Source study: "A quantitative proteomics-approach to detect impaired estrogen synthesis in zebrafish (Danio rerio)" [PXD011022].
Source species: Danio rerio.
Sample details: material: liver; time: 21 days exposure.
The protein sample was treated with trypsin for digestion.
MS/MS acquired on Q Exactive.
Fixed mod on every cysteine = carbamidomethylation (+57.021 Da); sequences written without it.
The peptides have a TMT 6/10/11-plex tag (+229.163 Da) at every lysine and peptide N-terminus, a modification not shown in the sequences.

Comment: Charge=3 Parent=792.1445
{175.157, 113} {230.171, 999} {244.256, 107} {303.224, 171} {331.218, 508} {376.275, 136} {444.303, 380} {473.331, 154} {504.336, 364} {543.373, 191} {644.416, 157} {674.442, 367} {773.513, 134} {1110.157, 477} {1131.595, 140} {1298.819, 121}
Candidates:
1) TLVTWEGDKLVAVQK	99%
Mods: only the fixed ones
Precursor error: -5.2 ppm
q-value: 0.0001
Protein match: Cellular retinol-binding protein type II (rbp2b, Q6IVM1)
Position in protein: 85-99
Organism: Danio rerio
Order not shown by the fragments: W5-D8, K9-L10, A12-V13
Fragment ions:
{175.157, 113}(n/a) {230.171, 999}(whole tag) {244.256, 107}(n/a) {303.224, 171}(a1) {331.218, 508}(b1) {376.275, 136}(y1) {444.303, 380}(b2) {473.331, 154}(n/a) {504.336, 364}(y2) {543.373, 191}(b3) {644.416, 157}(b4) {674.442, 367}(y4) {773.513, 134}(y5) {1110.157, 477}(n/a) {1131.595, 140}(b8) {1298.819, 121}(n/a)